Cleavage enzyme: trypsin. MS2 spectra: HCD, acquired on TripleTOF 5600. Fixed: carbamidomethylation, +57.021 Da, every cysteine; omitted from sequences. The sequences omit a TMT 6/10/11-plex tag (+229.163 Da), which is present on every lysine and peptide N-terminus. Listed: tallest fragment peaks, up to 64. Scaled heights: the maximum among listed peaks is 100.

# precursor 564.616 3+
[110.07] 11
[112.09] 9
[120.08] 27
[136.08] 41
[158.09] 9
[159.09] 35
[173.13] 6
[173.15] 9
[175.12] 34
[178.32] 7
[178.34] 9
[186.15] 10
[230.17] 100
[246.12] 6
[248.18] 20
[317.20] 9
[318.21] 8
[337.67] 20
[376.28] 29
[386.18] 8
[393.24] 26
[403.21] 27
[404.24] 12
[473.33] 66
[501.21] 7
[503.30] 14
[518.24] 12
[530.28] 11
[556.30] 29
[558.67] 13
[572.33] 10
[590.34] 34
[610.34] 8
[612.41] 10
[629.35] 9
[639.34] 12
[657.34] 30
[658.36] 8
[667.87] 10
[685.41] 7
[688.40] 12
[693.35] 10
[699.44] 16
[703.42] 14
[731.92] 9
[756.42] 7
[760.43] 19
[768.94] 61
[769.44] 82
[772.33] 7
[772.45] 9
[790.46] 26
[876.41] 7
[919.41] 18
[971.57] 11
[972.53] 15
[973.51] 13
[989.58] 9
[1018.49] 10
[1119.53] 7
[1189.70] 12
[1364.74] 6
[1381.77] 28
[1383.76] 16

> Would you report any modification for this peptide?
None to report.

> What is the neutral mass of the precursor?
With 1.00728 as the proton mass, (m/z − 1.00728) × 3 = 1690.826 Da.

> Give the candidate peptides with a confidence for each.
YYTVFDRDNNR
Certainty: very strong
Competing matches: none

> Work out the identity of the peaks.
y1	175.12
y3	403.21
y4	518.24
y5²⁺	337.67
b1	393.24
b2	556.30
b3	657.34
b4	756.42
b6	1018.49
y1-NH3	158.09
y3-NH3	386.18
y4-NH3	501.21
y6-NH3	772.33
y7-NH3	919.41
y9-NH3	1119.53
b3-H2O	639.34
b9-H2O²⁺	693.35
a3	629.35
Imm-R-NH3	112.09
Imm-F	120.08
Imm-Y	136.08
cleaved tag	230.17
Looks chimeric with: SSVSLSWSRPK (3+), giving y1 376.28, b2 404.24, y2 473.33, b3 503.30, b4 590.34, b5 703.42, b6 790.46, y6 989.58, y8 1189.70